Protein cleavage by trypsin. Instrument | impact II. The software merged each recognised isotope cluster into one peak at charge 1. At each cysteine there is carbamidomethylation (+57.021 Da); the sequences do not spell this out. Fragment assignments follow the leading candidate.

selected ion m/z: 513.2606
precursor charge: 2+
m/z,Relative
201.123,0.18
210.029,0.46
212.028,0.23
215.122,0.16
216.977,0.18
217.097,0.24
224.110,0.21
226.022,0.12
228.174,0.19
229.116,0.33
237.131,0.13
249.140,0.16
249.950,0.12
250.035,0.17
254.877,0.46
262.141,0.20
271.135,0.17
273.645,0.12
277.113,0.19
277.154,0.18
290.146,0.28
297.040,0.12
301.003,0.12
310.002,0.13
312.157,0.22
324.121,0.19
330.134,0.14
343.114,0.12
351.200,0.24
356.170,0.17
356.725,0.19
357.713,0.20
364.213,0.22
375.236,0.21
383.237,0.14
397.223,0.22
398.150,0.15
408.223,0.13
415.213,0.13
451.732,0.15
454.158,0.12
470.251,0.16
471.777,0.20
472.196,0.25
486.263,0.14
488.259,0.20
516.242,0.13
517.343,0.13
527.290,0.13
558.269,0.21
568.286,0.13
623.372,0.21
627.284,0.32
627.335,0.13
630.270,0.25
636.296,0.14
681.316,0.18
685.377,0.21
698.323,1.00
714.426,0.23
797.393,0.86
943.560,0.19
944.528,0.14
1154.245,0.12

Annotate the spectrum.
* 201.123 = a2
* 229.116 = b2
* 627.284 = y5
* 698.323 = y6
* 797.393 = y7

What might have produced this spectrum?
DIVASFMSR (prob. 0.90)

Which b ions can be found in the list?
b2.

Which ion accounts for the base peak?
m/z 698.323 represents y6, namely the last 6 residues (ASFMSR), charge 1+.